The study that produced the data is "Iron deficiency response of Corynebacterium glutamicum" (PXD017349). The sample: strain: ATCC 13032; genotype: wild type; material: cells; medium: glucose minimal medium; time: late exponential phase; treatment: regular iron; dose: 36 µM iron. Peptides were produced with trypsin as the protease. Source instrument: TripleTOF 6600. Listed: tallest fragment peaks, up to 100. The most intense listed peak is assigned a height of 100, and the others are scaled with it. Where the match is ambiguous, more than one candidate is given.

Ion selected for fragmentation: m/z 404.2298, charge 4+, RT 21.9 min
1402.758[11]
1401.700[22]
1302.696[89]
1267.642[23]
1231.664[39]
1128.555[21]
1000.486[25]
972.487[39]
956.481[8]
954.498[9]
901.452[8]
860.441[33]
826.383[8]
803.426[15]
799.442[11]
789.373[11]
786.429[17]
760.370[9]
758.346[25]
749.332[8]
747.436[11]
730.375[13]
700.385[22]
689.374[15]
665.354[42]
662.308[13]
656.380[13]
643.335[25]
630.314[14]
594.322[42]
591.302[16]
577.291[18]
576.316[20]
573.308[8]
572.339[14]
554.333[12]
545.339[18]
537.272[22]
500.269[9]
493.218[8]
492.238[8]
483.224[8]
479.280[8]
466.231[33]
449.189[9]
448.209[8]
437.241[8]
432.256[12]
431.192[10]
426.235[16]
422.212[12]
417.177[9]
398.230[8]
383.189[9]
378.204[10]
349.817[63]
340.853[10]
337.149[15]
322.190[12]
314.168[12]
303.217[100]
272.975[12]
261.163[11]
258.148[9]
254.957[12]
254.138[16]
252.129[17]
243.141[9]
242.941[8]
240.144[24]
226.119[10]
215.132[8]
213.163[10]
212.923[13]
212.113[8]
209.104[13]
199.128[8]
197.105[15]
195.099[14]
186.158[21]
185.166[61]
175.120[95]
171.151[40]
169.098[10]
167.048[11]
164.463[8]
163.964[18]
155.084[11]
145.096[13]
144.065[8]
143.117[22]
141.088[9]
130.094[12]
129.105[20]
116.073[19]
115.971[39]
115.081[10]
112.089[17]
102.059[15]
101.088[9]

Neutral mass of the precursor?
Result 1612.890 Da; calc: (m/z − 1.00728) × 4.

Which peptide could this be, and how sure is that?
{"IVVATNRGEELEKR": 0.99}

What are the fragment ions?
y1 = 175.120, a2 = 185.166, b2 = 213.163, y2 = 303.217, y7-NH3²⁺ = 422.212, y3 = 432.256, y8-NH3²⁺ = 500.269, y4 = 545.339, y11-NH3²⁺ = 643.335, y5-H2O = 656.380, y6 = 803.426, y7 = 860.441, y11 = 1302.696

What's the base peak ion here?
The annotation at m/z 303.217 is y2, which stands for the last 2 residues (KR), charge 1+.

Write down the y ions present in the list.
y1, y2, y3, y4, y6, y7 and y11.